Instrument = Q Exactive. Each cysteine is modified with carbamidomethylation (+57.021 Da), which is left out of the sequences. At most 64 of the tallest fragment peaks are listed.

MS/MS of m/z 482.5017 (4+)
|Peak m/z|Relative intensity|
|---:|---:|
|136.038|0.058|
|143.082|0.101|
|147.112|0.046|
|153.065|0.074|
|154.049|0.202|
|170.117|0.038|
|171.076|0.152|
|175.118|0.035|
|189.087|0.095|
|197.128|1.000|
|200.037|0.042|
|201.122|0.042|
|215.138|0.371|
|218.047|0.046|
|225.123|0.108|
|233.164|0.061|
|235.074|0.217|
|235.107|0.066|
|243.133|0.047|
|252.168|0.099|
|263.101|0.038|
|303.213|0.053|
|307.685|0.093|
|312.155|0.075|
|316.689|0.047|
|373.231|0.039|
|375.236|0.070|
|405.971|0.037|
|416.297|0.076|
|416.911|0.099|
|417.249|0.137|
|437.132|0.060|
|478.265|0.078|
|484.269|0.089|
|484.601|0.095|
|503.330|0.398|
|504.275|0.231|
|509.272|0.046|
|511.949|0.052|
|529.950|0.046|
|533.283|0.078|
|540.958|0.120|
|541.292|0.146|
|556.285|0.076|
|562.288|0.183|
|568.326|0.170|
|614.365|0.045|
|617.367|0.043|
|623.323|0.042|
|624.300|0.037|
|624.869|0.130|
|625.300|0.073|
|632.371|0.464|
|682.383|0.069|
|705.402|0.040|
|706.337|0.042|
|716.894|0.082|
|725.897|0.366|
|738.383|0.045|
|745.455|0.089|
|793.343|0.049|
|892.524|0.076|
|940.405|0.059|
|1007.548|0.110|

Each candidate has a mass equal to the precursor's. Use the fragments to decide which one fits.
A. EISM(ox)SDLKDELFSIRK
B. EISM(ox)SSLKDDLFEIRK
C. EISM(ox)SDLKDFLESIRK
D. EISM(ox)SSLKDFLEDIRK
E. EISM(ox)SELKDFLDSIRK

C
How many b and y ions does each candidate match? 17 for A, 9 for B, 21 for C, 9 for D and 11 for E.

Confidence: almost certain
Peaks accounted for: 147.112: y1, 201.122: int IS, 215.138: a2, 225.123: b2-H2O, 235.074: int SM(ox), 235.107: int DF-CO, 243.133: b2, 252.168: y4++, 263.101: int DF, 303.213: y2, 307.685: y5-H2O++, 312.155: b3-H2O, 316.689: y5++, 373.231: y6++, 416.297: y3, 416.911: y10+++, 417.249: y10+++ iso1, 437.132: int SM(ox)SD, 484.269: y12+++, 484.601: y12+++ iso1, 503.330: y4, 504.275: y8++, 533.283: y13+++, 562.288: y14+++, 568.326: y9++, 614.365: y5-H2O, 624.869: y10++, 632.371: y5, 682.383: y11++, 716.894: y12-H2O++, 725.897: y12++, 745.455: y6, 892.524: y7, 1007.548: y8